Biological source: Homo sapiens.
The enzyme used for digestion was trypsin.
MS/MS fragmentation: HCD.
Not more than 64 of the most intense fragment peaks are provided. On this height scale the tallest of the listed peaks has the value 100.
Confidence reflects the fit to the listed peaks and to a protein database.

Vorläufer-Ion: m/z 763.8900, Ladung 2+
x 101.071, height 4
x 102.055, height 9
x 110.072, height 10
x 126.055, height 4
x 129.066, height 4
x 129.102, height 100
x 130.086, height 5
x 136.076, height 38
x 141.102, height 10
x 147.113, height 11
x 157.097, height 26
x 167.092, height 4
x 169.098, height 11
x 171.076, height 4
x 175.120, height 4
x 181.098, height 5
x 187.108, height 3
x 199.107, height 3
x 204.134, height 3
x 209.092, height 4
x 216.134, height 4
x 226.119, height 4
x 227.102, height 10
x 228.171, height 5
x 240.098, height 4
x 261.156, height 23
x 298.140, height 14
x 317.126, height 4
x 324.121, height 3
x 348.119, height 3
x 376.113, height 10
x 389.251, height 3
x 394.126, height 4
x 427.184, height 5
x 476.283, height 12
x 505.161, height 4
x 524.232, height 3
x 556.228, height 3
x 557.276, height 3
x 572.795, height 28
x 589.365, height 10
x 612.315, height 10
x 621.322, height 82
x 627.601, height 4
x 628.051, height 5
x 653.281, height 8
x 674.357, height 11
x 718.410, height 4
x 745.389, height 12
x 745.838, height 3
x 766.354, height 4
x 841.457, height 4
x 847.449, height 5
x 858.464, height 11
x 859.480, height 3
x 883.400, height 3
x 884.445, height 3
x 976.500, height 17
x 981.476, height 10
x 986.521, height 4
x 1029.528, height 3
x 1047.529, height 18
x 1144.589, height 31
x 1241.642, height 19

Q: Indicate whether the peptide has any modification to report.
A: The answer is no.

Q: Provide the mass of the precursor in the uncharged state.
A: 1525.765 Da, obtained as 2 × (m/z − 1.00728).

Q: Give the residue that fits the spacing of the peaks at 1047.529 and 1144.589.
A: The interval measures 97.060 and matches proline (P), residue mass 97.053.

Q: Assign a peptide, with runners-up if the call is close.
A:
#1 GVEPPAEEELSKGGK (confident)

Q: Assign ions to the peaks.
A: 147.113 y1, 204.134 y2, 261.156 y3, 389.251 y4, 476.283 y5, 589.365 y6, 718.410 y7, 847.449 y8, 976.500 y9, 1047.529 y10, 1144.589 y11, 572.795 y11^2, 1241.642 y12, 621.322 y12^2, 157.097 b2, 130.086 y1-NH3, 187.108 y2-NH3, 1029.528 y10-H2O, 612.315 y12-H2O^2, 129.102 a2, 141.102 int PA-CO, 169.098 int PA, 199.107 int EP-CO, 209.092 int EP-H2O, 216.134 int SK, 227.102 int EP, 298.140 int PAE, 427.184 int PAEE, 524.232 int PPAEE, 556.228 int PAEEE, 653.281 int PPAEEE, 102.055 E immonium

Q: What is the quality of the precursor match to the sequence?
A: With a calculated m/z of 763.8885, the error comes to +2.0 ppm.

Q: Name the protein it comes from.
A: Gamma-parvin (PARVG, Q9HBI0), residues 15 to 29.

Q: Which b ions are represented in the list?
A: b2.

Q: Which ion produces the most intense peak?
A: Peak m/z 129.102 -> a2: the first 2 residues (GV), charge 1+, minus CO.